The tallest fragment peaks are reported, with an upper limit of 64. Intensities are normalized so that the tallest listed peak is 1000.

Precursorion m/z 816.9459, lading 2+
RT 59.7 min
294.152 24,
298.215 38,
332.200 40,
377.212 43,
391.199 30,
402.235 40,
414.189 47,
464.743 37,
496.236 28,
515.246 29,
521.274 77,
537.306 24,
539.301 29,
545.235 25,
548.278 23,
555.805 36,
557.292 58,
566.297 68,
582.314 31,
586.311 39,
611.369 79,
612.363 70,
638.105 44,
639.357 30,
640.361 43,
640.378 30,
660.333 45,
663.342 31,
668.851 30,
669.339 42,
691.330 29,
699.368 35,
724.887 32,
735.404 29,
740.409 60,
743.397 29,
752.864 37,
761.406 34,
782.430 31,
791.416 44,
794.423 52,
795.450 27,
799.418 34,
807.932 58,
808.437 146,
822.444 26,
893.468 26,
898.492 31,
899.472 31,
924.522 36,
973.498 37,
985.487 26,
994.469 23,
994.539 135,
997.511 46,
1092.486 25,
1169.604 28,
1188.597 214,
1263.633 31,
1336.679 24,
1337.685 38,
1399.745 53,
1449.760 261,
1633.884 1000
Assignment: ALLFGHTASITC[Propionamide]LSK (secure, 99%)
Elemental formula: C73H121N19O21S
Calculated mass: 1631.8705 Da
Precursor mass error: +4.1 ppm
Share of listed intensity explained: 29%
Source protein: WD repeat-containing protein 7 (WDR7, Q9Y4E6)
Location: 58-72
Neutral mass: 1631.877 Da
Identified fragments:
294.152 24 "n/a",
298.215 38 "b3+",
332.200 40 "n/a",
377.212 43 "n/a",
391.199 30 "n/a",
402.235 40 "n/a",
414.189 47 "n/a",
464.743 37 "n/a",
496.236 28 "n/a",
515.246 29 "n/a",
521.274 77 "y4+",
537.306 24 "n/a",
539.301 29 "n/a",
545.235 25 "n/a",
548.278 23 "n/a",
555.805 36 "n/a",
557.292 58 "y10-H2O++",
566.297 68 "y10++",
582.314 31 "n/a",
586.311 39 "n/a",
611.369 79 "a6+",
612.363 70 "n/a",
638.105 44 "n/a",
639.357 30 "b6+",
640.361 43 "n/a",
640.378 30 "n/a",
660.333 45 "n/a",
663.342 31 "n/a",
668.851 30 "n/a",
669.339 42 "n/a",
691.330 29 "n/a",
699.368 35 "n/a",
724.887 32 "y13++",
735.404 29 "y6+",
740.409 60 "b7+",
743.397 29 "n/a",
752.864 37 "n/a",
761.406 34 "n/a",
782.430 31 "n/a",
791.416 44 "n/a",
794.423 52 "n/a",
795.450 27 "n/a",
799.418 34 "n/a",
807.932 58 "precursor-H2O++",
808.437 146 "precursor-NH3++",
822.444 26 "y7+",
893.468 26 "y8+",
898.492 31 "b9+",
899.472 31 "n/a",
924.522 36 "n/a",
973.498 37 "n/a",
985.487 26 "n/a",
994.469 23 "n/a",
994.539 135 "y9+",
997.511 46 "n/a",
1092.486 25 "n/a",
1169.604 28 "n/a",
1188.597 214 "y11+",
1263.633 31 "n/a",
1336.679 24 "n/a",
1337.685 38 "n/a",
1399.745 53 "b13+",
1449.760 261 "n/a",
1633.884 1000 "n/a"

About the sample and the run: The specimen is from Homo sapiens. Sample conditions: material: cerebral cortex; clinical group: chronic traumatic encephalopathy; extract: sarkosyl-insoluble fraction. The protease here was trypsin. Instrument for these spectra: timsTOF Pro.